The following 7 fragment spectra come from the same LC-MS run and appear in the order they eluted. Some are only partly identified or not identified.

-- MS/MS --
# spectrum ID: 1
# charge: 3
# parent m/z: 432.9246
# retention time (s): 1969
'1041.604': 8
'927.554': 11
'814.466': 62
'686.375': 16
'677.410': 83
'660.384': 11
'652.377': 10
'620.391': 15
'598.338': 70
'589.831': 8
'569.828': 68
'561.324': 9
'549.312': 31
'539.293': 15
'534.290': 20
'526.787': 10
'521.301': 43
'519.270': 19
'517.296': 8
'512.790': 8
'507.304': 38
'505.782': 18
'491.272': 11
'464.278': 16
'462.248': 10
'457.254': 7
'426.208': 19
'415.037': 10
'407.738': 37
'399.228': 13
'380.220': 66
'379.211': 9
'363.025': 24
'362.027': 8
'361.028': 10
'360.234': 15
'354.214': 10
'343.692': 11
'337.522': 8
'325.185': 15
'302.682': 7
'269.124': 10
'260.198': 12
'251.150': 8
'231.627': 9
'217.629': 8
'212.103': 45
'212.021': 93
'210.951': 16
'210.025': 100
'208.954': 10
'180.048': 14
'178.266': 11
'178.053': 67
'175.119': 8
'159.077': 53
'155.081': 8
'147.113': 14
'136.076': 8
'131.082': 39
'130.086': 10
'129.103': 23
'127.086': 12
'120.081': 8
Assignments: no ion series assigned
Interpretation: not identified

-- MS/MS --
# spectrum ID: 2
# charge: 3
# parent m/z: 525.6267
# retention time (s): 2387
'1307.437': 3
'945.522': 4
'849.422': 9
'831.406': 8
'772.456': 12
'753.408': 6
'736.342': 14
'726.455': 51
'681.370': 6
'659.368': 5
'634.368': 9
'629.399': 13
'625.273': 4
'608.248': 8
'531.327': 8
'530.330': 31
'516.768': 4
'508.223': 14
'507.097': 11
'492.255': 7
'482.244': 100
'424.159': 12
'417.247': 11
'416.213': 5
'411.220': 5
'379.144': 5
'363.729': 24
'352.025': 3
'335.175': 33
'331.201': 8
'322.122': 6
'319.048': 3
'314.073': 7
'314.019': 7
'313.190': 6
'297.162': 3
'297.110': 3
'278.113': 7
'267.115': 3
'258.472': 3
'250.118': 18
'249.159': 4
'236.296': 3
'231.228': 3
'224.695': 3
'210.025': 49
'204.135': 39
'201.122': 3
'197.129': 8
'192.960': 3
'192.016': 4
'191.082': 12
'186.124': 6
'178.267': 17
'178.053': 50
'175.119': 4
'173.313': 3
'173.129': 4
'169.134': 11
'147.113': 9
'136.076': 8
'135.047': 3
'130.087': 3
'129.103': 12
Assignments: {"175.119": "y(1)", "417.247": "y(3)", "530.330": "y(4)", "629.399": "y(5)", "726.455": "y(6)", "363.729": "y(6) 2+", "424.159": "b(3)", "608.248": "b(5)", "736.342": "b(6)", "849.422": "b(7)", "831.406": "b(7)-H2O", "416.213": "b(7)-H2O 2+", "313.190": "int. PSK"}
Interpretation: (+43.01)-DQHPSKIPVIIER
Match probability: 0.55

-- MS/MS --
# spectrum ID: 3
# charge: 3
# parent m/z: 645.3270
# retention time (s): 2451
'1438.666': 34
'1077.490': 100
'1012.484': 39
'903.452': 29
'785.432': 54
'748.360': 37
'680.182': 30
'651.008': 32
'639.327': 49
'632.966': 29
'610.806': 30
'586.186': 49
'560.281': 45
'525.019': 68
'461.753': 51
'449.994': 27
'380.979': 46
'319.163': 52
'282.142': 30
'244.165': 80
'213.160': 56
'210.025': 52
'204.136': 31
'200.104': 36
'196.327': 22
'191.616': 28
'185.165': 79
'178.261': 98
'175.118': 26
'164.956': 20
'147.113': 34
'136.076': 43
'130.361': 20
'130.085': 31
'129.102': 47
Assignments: {"147.113": "y(1)", "204.136": "y(2)", "319.163": "y(3)", "748.360": "y(7)", "1012.484": "y(9)", "903.452": "y(16) 2+", "785.432": "b(7)", "461.753": "b(8) 2+", "129.102": "y(1)-H2O", "130.085": "y(1)-NH3", "639.327": "precursor-H2O 3+", "136.076": "imm(Y)"}
Interpretation: KGQIC(+57.02)VVHYTGMLQN(+0.98)GK
Match probability: 0.90
PTMs: carbamidomethylation on C5 and deamidation on N15
Formula: C83H136N24O25S2
Monoisotopic mass: 1932.9550 Da
Mass error: +2.2 ppm

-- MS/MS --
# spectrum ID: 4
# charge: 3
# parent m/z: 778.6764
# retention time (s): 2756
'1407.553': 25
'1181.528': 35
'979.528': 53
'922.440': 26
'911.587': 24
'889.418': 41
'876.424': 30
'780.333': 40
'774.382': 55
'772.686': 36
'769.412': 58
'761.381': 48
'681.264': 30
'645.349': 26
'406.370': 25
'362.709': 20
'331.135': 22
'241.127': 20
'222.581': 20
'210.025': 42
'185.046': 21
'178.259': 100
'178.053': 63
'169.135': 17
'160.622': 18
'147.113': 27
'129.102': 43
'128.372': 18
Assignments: {"645.349": "y(5)", "774.382": "y(6)", "889.418": "y(7)", "1181.528": "y(9)", "681.264": "b(5)", "780.333": "b(6)", "1407.553": "y(11)-H2O"}
Interpretation: YRDDMVKEDYEDESHVFR at M+1
Match probability: 0.90
PTMs: none
Formula: C100H145N27O36S
Monoisotopic mass: 2332.0066 Da

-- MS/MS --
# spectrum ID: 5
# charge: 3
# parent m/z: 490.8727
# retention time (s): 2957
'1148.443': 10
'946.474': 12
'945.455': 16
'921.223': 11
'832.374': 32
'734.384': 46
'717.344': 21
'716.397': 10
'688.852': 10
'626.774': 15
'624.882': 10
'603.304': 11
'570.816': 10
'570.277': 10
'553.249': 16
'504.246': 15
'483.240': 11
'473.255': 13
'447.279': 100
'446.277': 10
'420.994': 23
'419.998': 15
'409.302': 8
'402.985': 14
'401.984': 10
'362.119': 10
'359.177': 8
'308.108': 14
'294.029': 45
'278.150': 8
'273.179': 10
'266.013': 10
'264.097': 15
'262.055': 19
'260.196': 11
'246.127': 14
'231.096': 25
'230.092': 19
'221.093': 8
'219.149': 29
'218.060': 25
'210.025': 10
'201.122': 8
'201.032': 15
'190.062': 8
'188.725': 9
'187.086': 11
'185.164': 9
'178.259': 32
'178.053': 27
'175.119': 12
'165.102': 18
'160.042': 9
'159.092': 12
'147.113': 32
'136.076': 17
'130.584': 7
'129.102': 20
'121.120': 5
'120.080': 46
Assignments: {"175.119": "y(1)", "483.240": "y(4)", "570.277": "y(5)", "717.344": "y(6)", "359.177": "y(6) 2+", "832.374": "y(7)", "945.455": "y(8)", "553.249": "y(9) 2+", "626.774": "y(10) 2+", "218.060": "b(2)", "190.062": "a(2)", "120.080": "imm(F)"}
Interpretation: GC(+57.02)FC(+57.02)LDFSHNGR at M+1
Match probability: 0.99
PTMs: carbamidomethylation on C2 and carbamidomethylation on C4
Formula: C61H88N20O19S2
Monoisotopic mass: 1468.5976 Da

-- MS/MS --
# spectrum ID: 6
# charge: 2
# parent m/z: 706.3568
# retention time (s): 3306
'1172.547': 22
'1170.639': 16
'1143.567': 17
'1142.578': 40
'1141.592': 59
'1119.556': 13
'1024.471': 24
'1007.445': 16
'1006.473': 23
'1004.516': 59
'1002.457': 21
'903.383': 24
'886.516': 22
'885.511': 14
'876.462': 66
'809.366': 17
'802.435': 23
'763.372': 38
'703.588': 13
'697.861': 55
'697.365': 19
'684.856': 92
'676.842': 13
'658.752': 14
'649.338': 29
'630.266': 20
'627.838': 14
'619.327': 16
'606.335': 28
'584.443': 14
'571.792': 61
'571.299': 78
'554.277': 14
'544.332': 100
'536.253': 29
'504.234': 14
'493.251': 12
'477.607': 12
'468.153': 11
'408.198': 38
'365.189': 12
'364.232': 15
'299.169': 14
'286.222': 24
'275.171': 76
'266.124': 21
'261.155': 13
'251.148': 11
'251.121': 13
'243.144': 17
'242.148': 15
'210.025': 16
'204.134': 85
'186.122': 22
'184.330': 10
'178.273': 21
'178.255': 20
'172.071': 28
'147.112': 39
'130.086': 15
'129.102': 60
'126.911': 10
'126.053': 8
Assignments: {"147.112": "y(1)", "204.134": "y(2)", "275.171": "y(3)", "763.372": "y(7)", "876.462": "y(8)", "1004.516": "y(9)", "1141.592": "y(10)", "571.299": "y(10) 2+", "172.071": "b(2)", "408.198": "b(4)", "536.253": "b(5)", "649.338": "b(6)", "809.366": "b(7)", "1024.471": "b(9)", "129.102": "y(1)-H2O", "130.086": "y(1)-NH3", "186.122": "y(2)-H2O", "1007.445": "b(9)-NH3", "1119.556": "b(10)-H2O", "243.144": "a(3)", "697.365": "precursor-H2O 2+", "242.148": "int. QL", "266.124": "int. HQ", "365.189": "int. VHQ"}
Interpretation: (+43.01)-GAVHQLC(+57.02)QSLAGK
Match probability: 0.80

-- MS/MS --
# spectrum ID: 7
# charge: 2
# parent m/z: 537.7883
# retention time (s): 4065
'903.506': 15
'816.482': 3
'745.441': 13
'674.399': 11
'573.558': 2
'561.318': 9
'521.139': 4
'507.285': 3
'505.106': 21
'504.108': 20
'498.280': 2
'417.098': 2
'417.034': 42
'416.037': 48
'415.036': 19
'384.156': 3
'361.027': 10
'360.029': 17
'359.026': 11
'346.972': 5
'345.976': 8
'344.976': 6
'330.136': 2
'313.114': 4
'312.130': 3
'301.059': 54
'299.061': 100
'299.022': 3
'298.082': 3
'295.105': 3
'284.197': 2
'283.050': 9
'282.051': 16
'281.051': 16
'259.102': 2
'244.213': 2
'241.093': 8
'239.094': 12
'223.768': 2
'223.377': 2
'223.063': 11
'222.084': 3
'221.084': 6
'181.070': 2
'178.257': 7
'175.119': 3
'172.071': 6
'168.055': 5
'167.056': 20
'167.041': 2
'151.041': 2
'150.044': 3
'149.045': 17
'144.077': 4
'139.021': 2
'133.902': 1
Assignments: {"175.119": "y(1)", "561.318": "y(4)", "674.399": "y(5)", "745.441": "y(6)", "816.482": "y(7)", "903.506": "y(8)", "172.071": "b(1)", "259.102": "b(2)", "330.136": "b(3)", "241.093": "b(2)-H2O", "312.130": "b(3)-H2O", "313.114": "b(3)-NH3", "384.156": "b(4)-NH3", "144.077": "a(1)"}
Interpretation: (+43.01)-QSAALC(+57.02)LLR
Match probability: 0.35

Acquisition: The sample is from Mus musculus. Digestion of the proteins employed trypsin. Instrument and fragmentation method: Orbitrap Fusion Lumos, HCD.